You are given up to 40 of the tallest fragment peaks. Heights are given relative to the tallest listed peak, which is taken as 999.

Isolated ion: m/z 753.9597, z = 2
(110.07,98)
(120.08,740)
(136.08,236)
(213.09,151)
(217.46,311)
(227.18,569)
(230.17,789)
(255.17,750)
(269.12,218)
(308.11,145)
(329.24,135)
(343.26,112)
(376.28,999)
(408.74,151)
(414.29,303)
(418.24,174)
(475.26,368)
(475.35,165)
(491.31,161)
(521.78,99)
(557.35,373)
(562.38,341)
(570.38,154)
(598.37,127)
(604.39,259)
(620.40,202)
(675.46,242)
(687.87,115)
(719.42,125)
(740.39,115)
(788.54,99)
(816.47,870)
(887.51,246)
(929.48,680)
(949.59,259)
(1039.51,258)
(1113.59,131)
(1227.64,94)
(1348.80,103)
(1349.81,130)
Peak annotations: y1 (376.28); whole tag (230.17); imm F (120.08); b6 (887.51); y3 (620.40); b1 (329.24)
Proposed sequence: (+229.16)-VMISNLPFK(+229.16)
Posterior probability: 90%
Not ruled out: none found
Elemental formula: C65[13C]8H121N13[15N]2O16S
Theoretical neutral mass: 1505.9046 Da
Mass error: +0.2 ppm
Matched intensity: 27%
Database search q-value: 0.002
Source protein: RNA-binding protein 12B-A-like (LOC120102832, A0A8I6ADB2)

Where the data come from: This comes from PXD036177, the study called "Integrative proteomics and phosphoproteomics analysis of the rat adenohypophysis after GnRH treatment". Material from Rattus norvegicus was analysed. Conditions of this sample: material: adenohypophysis; multiplexed conditions: negative control and GnRH (gonadorelin) treated. The peptides result from digestion with trypsin. These are HCD spectra acquired on Q Exactive HF.